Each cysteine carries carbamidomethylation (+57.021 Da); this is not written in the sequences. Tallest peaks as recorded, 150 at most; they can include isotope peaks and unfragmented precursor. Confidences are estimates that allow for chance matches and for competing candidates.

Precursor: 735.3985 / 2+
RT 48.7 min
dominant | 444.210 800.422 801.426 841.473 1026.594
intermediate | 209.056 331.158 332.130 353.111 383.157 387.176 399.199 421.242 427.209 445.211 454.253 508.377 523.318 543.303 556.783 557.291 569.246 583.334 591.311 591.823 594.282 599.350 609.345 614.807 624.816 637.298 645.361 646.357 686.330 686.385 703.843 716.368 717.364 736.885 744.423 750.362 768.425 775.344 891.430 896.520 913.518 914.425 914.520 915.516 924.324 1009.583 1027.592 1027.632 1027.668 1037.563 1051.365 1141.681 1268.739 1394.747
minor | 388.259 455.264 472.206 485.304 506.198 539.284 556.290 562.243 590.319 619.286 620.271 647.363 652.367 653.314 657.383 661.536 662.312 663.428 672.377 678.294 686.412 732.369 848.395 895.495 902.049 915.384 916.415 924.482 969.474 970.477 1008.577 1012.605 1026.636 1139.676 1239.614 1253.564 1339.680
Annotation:
388.259 y3
444.210 b4
485.304 y4
539.284 b5-H2O
557.291 b5
599.350 y5
652.367 b6-H2O
686.385 y6
800.422 y7
801.426 y7+i
895.495 y8-H2O
913.518 y8
914.520 y8+i
1008.577 y9-H2O
1009.583 y9-NH3
1026.594 y9
1027.592 y9+i
1139.676 y10
1268.739 y11
Proposed sequence: SNEILLNSNPQLK (prob. 99%)
Modified residues: none
Molecular formula: C63H108N18O22
Calculated monoisotopic mass: 1468.7886 Da
Precursor mass error: -4.2 ppm
Bond coverage: 9 of 12
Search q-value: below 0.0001
From protein: Coagulation factor VIII-like (f8, A0A8C9ZK44)
Residues: 913-925
Measured neutral mass: 1468.782 Da

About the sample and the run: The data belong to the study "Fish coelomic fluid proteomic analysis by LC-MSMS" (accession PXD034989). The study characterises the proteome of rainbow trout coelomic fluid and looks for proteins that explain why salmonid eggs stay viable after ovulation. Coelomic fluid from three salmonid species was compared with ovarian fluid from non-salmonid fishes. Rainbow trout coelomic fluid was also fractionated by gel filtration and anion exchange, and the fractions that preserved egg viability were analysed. Proteins were digested with trypsin. Data acquired on timsTOF Pro.